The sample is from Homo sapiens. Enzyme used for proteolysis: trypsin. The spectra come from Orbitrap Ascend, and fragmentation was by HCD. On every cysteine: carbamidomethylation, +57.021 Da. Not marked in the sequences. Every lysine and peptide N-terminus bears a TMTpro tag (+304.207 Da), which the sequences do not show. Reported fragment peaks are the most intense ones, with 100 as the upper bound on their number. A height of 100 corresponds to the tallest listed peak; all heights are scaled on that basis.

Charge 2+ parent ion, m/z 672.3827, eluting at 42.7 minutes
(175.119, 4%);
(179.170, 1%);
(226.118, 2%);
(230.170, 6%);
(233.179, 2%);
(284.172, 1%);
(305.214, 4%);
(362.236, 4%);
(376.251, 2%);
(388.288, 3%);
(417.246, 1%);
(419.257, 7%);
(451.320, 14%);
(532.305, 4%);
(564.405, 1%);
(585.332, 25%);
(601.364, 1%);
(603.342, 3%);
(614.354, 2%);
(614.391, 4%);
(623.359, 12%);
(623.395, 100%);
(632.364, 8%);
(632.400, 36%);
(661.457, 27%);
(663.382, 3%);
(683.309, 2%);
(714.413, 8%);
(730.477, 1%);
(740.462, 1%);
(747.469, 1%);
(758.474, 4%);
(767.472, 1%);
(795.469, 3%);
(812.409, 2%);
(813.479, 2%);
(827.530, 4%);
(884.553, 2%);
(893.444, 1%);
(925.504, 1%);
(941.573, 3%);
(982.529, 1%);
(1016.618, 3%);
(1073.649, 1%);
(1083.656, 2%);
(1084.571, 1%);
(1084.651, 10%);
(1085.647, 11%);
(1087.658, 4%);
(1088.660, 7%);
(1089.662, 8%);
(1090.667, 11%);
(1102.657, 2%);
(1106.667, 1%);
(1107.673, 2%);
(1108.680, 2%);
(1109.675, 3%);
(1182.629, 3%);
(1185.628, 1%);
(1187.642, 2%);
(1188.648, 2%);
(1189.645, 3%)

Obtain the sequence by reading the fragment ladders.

Since the precursor at m/z 672.3827 has charge 2+, its neutral mass is 1342.751 Da.

From a start of water plus a proton (19.018), the y ions read from the C-terminal end:
y1 451.320: +432.302 = K(+304.21)
y2 564.405: +113.085 = L/I
y3 661.457: +97.052 = P
y? 925.504: +264.047 = a gap of unknown composition
y? 982.529: +57.025 = G
From the end of the y ladder to the whole peptide (MH+): 361.23 = G with the terminal +304.21

b series from the N-terminal end, starting value H+ (1.007):
b1 362.236: +361.229 = G with the terminal +304.21
b2 419.257: +57.021 = G
b? 683.309: +264.052 = a gap of unknown composition
b? 893.444: +210.135 = a gap (could be L/I + P, in either order)
MH+ - H2O - last b ion: 432.30 = K(+304.21)

These singly charged ions give only part of the sequence: GG<gap 264.052>PLK. Leu and Ile weigh the same, so both are written L.

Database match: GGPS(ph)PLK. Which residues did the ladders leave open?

- PS(ph): calculated 264.051, observed 264.052
Calculated mass 1342.751 Da; observed 1342.751 Da.

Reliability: 99%
Fragment ions:
305.214  whole tag
362.236  b1
419.257  b2
451.320  y1
564.405  y2
585.332  b4-H3PO4
623.395  parent-H3PO4++
661.457  y3
663.382  parent-H2O++
683.309  b4
730.477  y4-H3PO4
795.469  b6-H3PO4
827.530  y5-H3PO4
884.553  y6-H3PO4
893.444  b6
925.504  y5
982.529  y6